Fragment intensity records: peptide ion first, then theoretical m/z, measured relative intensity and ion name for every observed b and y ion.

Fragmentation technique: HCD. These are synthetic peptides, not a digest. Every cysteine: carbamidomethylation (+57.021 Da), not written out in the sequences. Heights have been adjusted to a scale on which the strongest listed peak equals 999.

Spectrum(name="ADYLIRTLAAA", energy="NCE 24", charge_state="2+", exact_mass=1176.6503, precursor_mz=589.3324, mzs=[161.092,187.071,232.129,345.213,350.135,446.261,463.219,473.771,496.300,509.290,544.809,576.303,602.362,715.446,732.404,828.530,833.452,946.536,991.594,1017.573,1088.610,1106.620], intensities=[729,150,270,30,529,40,250,200,140,569,250,90,440,739,140,370,160,549,170,999,120,20], ion=["y2","b2","y3","y4","b3","y5","b4","b8(2+)","y9(2+)","b9(2+)","b10(2+)","b5","y6","y7","b6","y8","b7","b8","y9","b9","b10","y10"])

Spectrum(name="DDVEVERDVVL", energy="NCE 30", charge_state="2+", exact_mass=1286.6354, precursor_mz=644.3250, mzs=[132.102,231.061,231.170,330.130,459.172,479.709,529.243,558.241,601.367,730.409,829.478,843.384,958.411,1057.480,1156.548], intensities=[279,353,353,309,176,132,59,59,118,294,411,59,441,999,338], ion=["y1","b2","y2","b3","b4","b8(2+)","b9(2+)","b5","y5","y6","y7","b7","b8","b9","b10"])

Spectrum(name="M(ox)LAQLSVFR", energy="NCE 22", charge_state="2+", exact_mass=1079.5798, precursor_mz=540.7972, mzs=[175.119,261.127,322.187,332.164,375.219,410.737,421.256,460.222,508.288,573.307,621.372,660.339,749.430,759.407,820.468,906.475,933.552], intensities=[70,769,160,460,20,30,110,210,549,180,450,30,669,20,999,20,80], ion=["y1","b2","y2","b3","y6(2+)","y7(2+)","y3","b4","y4","b5","y5","b6","y6","b7","y7","b8","y8"])

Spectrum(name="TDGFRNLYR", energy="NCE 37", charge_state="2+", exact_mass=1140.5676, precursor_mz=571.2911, mzs=[175.119,217.082,274.103,338.182,361.209,451.266,463.254,520.767,565.309,577.273,691.316,804.400,967.463], intensities=[270,70,50,70,30,40,999,20,140,20,50,50,30], ion=["y1","b2","b3","y2","y5(2+)","y3","y7(2+)","y8(2+)","y4","b5","b6","b7","b8"])

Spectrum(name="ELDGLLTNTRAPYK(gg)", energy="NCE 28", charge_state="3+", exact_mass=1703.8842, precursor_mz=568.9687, mzs=[243.134,261.156,415.182,424.219,425.233,482.254,521.272,528.266,532.778,589.320,592.309,641.350,645.862,674.373,722.875,731.886,748.410,788.428,849.458,963.501,1064.548,1177.632], intensities=[140,440,40,80,40,440,290,50,639,999,160,40,140,290,150,430,130,60,210,370,420,110], ion=["b2","y1","b4","y2","y6(2+)","y7(2+)","y3","b5","y8(2+)","y9(2+)","y4","b6","y10(2+)","y11(2+)","b13(2+)","y12(2+)","y5","y13(2+)","y6","y7","y8","y9"])

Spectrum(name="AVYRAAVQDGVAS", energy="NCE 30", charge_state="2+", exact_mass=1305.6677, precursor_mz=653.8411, mzs=[106.050,171.113,177.087,316.679,366.214,430.243,487.756,490.277,516.267,561.314,565.801,576.262,601.320,632.352,731.420,859.478,974.505,1031.527,1130.595,1136.569], intensities=[80,130,390,20,30,100,150,60,420,60,20,20,10,220,470,250,180,999,350,20], ion=["y1","b2","y2","b6(2+)","b7(2+)","b8(2+)","b9(2+)","b4","b10(2+)","b5","b11(2+)","y6","b12(2+)","b6","b7","b8","b9","b10","b11","y11"])

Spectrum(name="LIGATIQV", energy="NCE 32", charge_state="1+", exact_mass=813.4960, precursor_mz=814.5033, mzs=[227.175,246.145,284.197,355.234,359.229,456.282,460.277,569.366,697.424], intensities=[584,676,476,353,184,999,61,200,92], ion=["b2","y2","b3","b4","y3","b5","y4","b6","b7"])